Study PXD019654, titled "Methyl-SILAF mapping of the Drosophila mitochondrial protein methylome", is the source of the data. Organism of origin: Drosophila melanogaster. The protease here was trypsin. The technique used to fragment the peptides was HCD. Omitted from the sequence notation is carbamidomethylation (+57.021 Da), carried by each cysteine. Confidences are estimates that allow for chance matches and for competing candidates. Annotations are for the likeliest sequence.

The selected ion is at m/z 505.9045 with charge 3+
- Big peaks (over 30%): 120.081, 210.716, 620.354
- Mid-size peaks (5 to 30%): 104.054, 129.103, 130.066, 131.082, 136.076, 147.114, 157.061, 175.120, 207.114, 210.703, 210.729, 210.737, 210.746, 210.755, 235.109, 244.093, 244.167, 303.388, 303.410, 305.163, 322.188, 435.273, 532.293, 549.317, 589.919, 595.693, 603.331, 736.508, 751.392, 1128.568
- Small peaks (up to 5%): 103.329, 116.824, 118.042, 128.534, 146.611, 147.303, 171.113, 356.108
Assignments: y1+ +R = 175.120 | y2+ +F = 322.188 | y3+ +I = 435.273 | y4+ +N = 549.317 | y5+ +A = 620.354 | y6+ +M = 751.392 | y2-NH3+ = 305.163 | y4-NH3+ = 532.293 | y5-NH3+ = 603.331 | a2+ = 131.082 | internal SF-CO = 207.114 | internal SF = 235.109 | internal EN = 244.093 | immonium M = 104.054 | immonium F = 120.081
Proposed sequence: ASENESFMANIFR
Posterior probability: 0.99
Modifications: none
Molecular formula: C65H98N18O22S
Monoisotopic mass: 1514.6824 Da
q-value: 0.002
Neutral mass: 1514.692 Da